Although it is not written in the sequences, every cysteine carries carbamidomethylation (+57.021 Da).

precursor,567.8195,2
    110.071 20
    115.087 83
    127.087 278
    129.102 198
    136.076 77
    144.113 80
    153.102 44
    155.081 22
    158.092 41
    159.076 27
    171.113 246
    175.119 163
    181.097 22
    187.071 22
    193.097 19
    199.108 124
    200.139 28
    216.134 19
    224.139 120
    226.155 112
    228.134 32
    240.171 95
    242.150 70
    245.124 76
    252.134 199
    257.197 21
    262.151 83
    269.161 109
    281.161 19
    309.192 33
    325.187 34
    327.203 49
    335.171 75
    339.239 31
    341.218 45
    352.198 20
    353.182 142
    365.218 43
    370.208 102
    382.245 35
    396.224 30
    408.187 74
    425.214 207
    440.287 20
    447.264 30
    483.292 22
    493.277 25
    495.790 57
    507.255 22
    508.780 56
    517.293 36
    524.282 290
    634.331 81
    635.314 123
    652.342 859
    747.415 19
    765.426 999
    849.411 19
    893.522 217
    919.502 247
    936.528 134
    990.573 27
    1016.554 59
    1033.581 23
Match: [Carbamyl]-TPKIQVYSR
Estimated confidence: very high
Elemental formula: C50H83N15O15
Monoisotopic mass: 1133.6193 Da
Error: +4.5 ppm
Bond coverage: 8 of 8
Fragment annotation: 765.43: y6 | 652.34: y5 | 524.28: y4 | 893.52: y7 | 425.21: y3 | 175.12: y1 | 353.18: b3-NH3 | 635.31: y5-NH3 | 226.16: int(PK) | 370.21: b3 | 262.15: y2 | 634.33: y5-H2O | 136.08: imm. Y | 245.12: y2-NH3 | 408.19: y3-NH3 | 242.15: b4++ | 495.79: y8++ | 341.22: int(IQV) | 158.09: y1-NH3 | 228.13: int(QV) | 339.24: int(PKI) | 447.26: y7++ | 200.14: int(QV-CO) | 990.57: y8 | 507.26: y4-NH3 | 483.29: b4 | 352.20: b3-H2O | 747.42: y6-H2O

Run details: The origin of the sample is Homo sapiens. Sample details: clinical group: histologically normal; time: adult; material: platelets; extract: SDS-PAGE gel protein fractionation; method: gel fractionation, LTQ Orbitrap Velos; fraction: 02. Protease for the digest: trypsin. The technique used to fragment the peptides was HCD.